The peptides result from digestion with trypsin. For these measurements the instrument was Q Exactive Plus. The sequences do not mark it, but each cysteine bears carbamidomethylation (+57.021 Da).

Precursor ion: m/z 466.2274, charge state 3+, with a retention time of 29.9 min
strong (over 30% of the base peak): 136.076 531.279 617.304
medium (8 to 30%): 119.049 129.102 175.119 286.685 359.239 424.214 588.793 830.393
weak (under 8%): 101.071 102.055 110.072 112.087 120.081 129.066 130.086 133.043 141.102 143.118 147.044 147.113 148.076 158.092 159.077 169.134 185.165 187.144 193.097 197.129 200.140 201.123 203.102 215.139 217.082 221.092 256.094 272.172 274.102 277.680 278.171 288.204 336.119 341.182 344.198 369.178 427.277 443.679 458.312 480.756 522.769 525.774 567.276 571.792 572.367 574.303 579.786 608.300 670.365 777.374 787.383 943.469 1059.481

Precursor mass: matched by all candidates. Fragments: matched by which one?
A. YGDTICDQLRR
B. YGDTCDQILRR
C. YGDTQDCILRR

YGDTICDQLRR, option A. Tally of matched b and y ions: 11 for A, 7 for B and 7 for C.

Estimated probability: 0.99
Fragment annotation:
imm. Y 136.08
y10^2+ 617.30
y8^2+ 531.28
y1 175.12
y9^2+ 588.79
y4^2+ 286.69
y6-NH3 830.39
y6^2+ 424.21
internal-TI-CO 187.14
y7^2+ 480.76
y10-H2O^2+ 608.30
a2 193.10
b2 221.09
internal-GDT 274.10
y4 572.37
y5-NH3 670.37
imm. R-NH3 112.09
y9-H2O^2+ 579.79
imm. C(cam) 133.04
imm. Q 101.07
y5^2+ 344.20
internal-TI-H2O 197.13
internal-DT 217.08
internal-TI 215.14
b3 336.12
y1-NH3 158.09
internal-GDT-H2O 256.09
y8-NH3^2+ 522.77
y7-NH3 943.47
y3-NH3 427.28
y4-NH3^2+ 278.17